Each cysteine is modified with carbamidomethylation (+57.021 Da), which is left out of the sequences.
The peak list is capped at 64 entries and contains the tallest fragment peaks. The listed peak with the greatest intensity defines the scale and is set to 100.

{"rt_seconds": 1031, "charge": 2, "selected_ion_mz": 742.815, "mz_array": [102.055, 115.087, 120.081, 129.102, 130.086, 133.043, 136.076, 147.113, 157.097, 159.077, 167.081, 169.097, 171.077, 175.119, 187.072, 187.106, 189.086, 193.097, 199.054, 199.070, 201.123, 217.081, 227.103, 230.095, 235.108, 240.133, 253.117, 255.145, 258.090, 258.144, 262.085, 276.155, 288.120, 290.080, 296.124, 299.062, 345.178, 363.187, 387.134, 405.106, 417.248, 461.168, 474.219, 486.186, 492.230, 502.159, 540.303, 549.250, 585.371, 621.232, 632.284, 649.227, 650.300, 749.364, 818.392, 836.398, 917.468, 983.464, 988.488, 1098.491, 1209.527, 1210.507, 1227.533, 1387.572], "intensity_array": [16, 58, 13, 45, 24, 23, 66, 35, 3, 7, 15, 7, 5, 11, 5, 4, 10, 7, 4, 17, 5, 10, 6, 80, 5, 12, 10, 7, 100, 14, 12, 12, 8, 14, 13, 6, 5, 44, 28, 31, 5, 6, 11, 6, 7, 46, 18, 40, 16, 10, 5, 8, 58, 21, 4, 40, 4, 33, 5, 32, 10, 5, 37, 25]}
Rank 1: PCEDFSVTGESEK (confident)
Modifications: only the fixed ones
Formula: C61H93N15O26S
Calculated mass: 1483.6137 Da
Organism: Homo sapiens
Annotation:
  102.055 immonium E
  120.081 immonium F
  129.102 y1-H2O
  130.086 y1-NH3
  133.043 immonium C(cam)
  147.113 y1
  159.077 int. TG
  169.097 int. SV-H2O
  187.072 int. GE
  187.106 int. SV
  189.086 int. ES-CO
  199.070 int. ES-H2O
  201.123 int. VT
  217.081 int. ES
  230.095 a2
  235.108 int. FS
  258.090 b2
  258.144 y2-H2O
  262.085 int. CE-CO
  276.155 y2
  288.120 int. TGE
  290.080 int. CE
  345.178 y3-H2O
  363.187 y3
  387.134 b3
  405.106 int. CED
  474.219 y4-H2O
  492.230 y4
  502.159 b4
  549.250 y5
  621.232 a5
  632.284 y6-H2O
  649.227 b5
  650.300 y6
  749.364 y7
  818.392 y8-H2O
  836.398 y8
  983.464 y9
  1098.491 y10
  1209.527 y11-H2O
  1210.507 y11-NH3
  1227.533 y11
  1387.572 y12

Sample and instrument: This sample is of Homo sapiens origin. Experimental condition: run type: fraction series; material: post-mortem brain tissue; clinical group: dementia; fraction: ERLIC fraction 13. Ion dissociation was performed by HCD.